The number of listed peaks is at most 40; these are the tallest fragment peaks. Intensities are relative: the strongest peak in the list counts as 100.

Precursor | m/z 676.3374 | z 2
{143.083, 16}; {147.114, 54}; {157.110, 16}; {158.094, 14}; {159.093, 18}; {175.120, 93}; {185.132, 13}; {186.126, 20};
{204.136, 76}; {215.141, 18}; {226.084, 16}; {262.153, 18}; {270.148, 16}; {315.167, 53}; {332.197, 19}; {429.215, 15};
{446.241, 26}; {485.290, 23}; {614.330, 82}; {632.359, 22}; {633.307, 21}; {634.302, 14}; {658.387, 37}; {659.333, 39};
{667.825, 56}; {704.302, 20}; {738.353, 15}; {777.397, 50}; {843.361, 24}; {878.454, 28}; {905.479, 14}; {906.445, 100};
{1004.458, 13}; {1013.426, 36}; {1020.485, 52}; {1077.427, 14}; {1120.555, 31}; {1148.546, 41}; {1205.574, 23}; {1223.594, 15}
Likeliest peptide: RQSLEYENQGK (prob. 0.99)
Monoisotopic mass: 1350.6528 Da
Precursor error: +5.5 ppm
Backbone bonds with an ion: 7 of 10
Neutral mass: 1350.660 Da
Termini: one end was not made by the enzyme
Order taken from the database: R1-L4
Annotation: 147.11 y1 | 186.13 y2-H2O | 204.14 y2 | 315.17 y3-NH3 | 332.20 y3 | 429.22 y4-NH3 | 446.24 y4 | 485.29 b4 | 614.33 b5 | 667.83 parent-NH3^2 | 738.35 y6 | 777.40 b6 | 906.45 b7 | 1020.49 b8 | 1120.56 a9 | 1148.55 b9 | 1205.57 b10

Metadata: Sample from Bombyx mori. Sample conditions: material: whole animal; time: egg, freshly laid (white); stage: egg. For digestion, trypsin was used. Acquired on Orbitrap Exploris 480 with HCD.